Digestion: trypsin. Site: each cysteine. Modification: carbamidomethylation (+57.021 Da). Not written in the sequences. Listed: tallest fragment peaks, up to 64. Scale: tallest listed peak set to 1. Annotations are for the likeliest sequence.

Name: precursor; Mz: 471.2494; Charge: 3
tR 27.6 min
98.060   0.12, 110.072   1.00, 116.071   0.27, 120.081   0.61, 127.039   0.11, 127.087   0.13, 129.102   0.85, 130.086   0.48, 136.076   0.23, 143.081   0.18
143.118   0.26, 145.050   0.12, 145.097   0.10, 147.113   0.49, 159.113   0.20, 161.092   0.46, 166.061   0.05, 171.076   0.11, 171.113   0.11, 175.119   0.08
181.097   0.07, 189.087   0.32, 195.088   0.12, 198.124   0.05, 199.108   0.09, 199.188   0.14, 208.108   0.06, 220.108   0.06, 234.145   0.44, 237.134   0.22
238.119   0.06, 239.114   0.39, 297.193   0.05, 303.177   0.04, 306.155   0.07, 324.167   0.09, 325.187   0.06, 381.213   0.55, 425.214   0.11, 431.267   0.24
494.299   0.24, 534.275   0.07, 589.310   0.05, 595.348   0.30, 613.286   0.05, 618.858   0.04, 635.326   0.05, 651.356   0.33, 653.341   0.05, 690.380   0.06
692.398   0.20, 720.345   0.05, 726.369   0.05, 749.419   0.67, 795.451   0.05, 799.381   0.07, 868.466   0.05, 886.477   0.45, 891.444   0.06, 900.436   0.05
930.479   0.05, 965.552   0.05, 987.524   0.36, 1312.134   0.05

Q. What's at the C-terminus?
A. It is lysine (K).

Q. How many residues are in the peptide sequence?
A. Its length is 13 residues.

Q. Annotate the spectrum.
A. y1 at 147.113 | y2 at 234.145 | y3 at 381.213 | y4 at 494.299 | y5 at 595.348 | y6 at 692.398 | y7 at 749.419 | y8 at 886.477 | y9 at 987.524 | b2 at 189.087 | b4 at 425.214 | b7 at 720.345 | y1-18 at 129.102 | y1-17 at 130.086 | y8-18 at 868.466 | b2-18 at 171.076 | b8-18 at 799.381 | b9-18 at 900.436 | a2 at 161.092 | internal PT-28 at 171.113 | internal PT-18 at 181.097 | internal HG at 195.088 | internal PT at 199.108 | internal VH at 237.134 | internal HT at 239.114 | internal SVH-18 at 306.155 | internal SVH at 324.167 | imm. H at 110.072 | imm. F at 120.081

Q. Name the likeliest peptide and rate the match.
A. TSVHTHGPTIFSK [near certain, 99%]

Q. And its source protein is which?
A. Putative histidine triad (Hit) protein (A0A3Q0KFK0), residues 10 to 22.

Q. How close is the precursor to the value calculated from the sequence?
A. Taking 471.2491 as the calculated m/z, the error equals +0.6 ppm.